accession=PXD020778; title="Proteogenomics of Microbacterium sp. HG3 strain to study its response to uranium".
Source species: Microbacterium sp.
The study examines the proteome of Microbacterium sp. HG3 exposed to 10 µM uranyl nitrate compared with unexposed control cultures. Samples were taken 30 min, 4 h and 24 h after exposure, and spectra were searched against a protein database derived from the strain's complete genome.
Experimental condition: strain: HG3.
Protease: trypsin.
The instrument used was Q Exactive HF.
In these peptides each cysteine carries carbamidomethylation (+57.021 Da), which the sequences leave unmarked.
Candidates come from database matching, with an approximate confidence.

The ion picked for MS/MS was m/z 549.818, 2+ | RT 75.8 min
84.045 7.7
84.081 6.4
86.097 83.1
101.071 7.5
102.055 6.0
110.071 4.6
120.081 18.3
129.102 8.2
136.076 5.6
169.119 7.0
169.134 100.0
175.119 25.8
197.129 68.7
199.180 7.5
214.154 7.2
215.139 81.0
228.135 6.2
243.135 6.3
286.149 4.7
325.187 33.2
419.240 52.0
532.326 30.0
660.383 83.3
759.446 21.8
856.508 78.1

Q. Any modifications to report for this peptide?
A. No reportable modification.

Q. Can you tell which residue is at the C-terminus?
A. Arginine (R).

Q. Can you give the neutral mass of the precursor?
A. 1097.621 Da, i.e. (m/z − 1.00728) × 2.

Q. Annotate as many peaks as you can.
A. 175.119: y_1 +R, 419.240: y_3 +PF, 532.326: y_4 +I, 660.383: y_5 +Q, 759.446: y_6 +V, 856.508: y_7 +P, 243.135: b_2 +EL, 102.055: a_1, 215.139: a_2, 169.134: int PV-28, 197.129: int PV, 228.135: int VQ, 325.187: int PVQ, 84.045: Imm-E-18, 86.097: Imm-L/I, 101.071: Imm-Q, 120.081: Imm-F

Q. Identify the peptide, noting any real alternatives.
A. ELPVQIPFR (99%)

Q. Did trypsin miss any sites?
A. No, none.

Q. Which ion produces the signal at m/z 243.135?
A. m/z 243.135 is identified as b_2, representing the first 2 residues (EL), charge 1+.

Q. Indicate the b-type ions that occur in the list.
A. b2.